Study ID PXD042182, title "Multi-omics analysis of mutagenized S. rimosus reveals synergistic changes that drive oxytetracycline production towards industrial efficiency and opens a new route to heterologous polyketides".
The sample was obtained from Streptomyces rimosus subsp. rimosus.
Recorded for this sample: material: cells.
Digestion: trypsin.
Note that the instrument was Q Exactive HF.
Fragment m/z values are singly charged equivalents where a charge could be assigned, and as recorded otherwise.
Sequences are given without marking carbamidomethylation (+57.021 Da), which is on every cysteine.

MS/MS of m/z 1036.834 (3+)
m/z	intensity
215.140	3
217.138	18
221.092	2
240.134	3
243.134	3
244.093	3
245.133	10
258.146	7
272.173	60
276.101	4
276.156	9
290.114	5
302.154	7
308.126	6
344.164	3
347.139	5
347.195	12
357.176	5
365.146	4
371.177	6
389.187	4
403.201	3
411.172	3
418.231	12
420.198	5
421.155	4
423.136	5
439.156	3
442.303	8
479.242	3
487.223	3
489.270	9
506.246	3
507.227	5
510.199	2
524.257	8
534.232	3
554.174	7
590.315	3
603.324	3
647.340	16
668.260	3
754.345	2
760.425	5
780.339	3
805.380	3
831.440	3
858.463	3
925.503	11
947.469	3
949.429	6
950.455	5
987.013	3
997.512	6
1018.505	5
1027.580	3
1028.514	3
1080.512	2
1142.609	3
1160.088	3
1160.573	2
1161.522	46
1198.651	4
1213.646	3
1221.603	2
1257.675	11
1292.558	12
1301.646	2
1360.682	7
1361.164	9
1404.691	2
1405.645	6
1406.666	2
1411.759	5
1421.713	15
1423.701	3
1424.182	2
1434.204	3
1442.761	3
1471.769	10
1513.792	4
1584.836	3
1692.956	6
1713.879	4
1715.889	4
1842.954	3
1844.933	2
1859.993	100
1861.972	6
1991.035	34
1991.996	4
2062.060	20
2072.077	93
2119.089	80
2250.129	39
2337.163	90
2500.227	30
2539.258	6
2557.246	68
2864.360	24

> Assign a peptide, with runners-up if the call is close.
LMGSYGYSMGAMPTTFRPGETLIGTAAAEK, very high, 99%

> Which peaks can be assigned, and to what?
215.14 (internal-TL) | 217.14 (a2) | 221.09 (internal-YG) | 245.13 (b2) | 258.15 (y2-18) | 276.10 (internal-MGS) | 276.16 (y2) | 290.11 (internal-GSY-18) | 302.15 (b3) | 308.13 (internal-GSY) | 347.14 (internal-SMGA) | 347.20 (y3) | 365.15 (internal-GSYG) | 371.18 (b4-18) | 389.19 (b4) | 418.23 (y4) | 489.27 (y5) | 590.32 (y6) | 603.32 (internal-PTTFR) | 647.34 (y7) | 760.43 (y8) | 831.44 (y16^2) | 987.01 (y19-18^2) | 1142.61 (y12-18) | 1160.09 (y23-18^2) | 1160.57 (y23-17^2) | 1257.68 (y13) | 1424.18 (y28-17^2) | 1842.95 (y18-17) | 1859.99 (y18) | 1991.04 (y19) | 2062.06 (y20) | 2119.09 (y21) | 2250.13 (y22) | 2337.16 (y23) | 2500.23 (y24) | 2539.26 (y25-18) | 2557.25 (y25) | 2864.36 (y28)

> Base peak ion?
The ion at m/z 1859.993 is y18, corresponding to the last 18 residues (PTTFRPGETLIGTAAAEK), charge 1+.

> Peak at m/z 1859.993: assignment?
It is y18 at m/z 1859.993: the last 18 residues (PTTFRPGETLIGTAAAEK), charge 1+.

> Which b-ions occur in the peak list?
b2, b3 and b4.